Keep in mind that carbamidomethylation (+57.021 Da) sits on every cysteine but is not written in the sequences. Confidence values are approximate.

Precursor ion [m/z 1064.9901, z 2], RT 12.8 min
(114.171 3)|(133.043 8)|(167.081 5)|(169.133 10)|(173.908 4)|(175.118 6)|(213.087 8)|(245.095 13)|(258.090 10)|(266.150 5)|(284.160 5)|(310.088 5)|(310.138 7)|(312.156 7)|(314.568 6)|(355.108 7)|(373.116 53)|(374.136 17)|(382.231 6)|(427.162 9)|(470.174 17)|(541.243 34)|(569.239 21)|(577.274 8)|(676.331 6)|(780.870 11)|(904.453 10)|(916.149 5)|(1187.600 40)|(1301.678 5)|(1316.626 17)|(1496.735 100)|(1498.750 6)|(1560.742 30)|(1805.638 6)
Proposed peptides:
#1 CPDPVPM(+15.99)EPSVVEVICER 99%
Chemical formula: C89H145N23O31S3
Cleavages seen: 8 of 17
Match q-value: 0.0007
Neutral mass: 2127.966 Da
Stretches of unproven order: C1-P2, P6-E8, P9-V11, V12-V14, I15-E17
Identified fragments:
(114.171 3) <?>|(133.043 8) <a1>|(167.081 5) <?>|(169.133 10) <?>|(173.908 4) <?>|(175.118 6) <y1>|(213.087 8) <int. PD>|(245.095 13) <int. PM(+15.99)>|(258.090 10) <b2>|(266.150 5) <int. PSV-H2O>|(284.160 5) <int. PSV>|(310.088 5) <?>|(310.138 7) <int. PDP>|(312.156 7) <int. DPV>|(314.568 6) <?>|(355.108 7) <b3-H2O>|(373.116 53) <b3>|(374.136 17) <int. PM(+15.99)E>|(382.231 6) <?>|(427.162 9) <?>|(470.174 17) <b4>|(541.243 34) <a5>|(569.239 21) <b5>|(577.274 8) <y4>|(676.331 6) <?>|(780.870 11) <y13++>|(904.453 10) <y7>|(916.149 5) <?>|(1187.600 40) <y10>|(1301.678 5) <?>|(1316.626 17) <?>|(1496.735 100) <y13-CH4SO>|(1498.750 6) <?>|(1560.742 30) <y13>|(1805.638 6) <?>

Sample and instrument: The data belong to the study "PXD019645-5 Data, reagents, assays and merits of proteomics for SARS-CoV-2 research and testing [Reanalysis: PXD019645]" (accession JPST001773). Protein cleavage by trypsin. Acquisition was done on Orbitrap Fusion Lumos.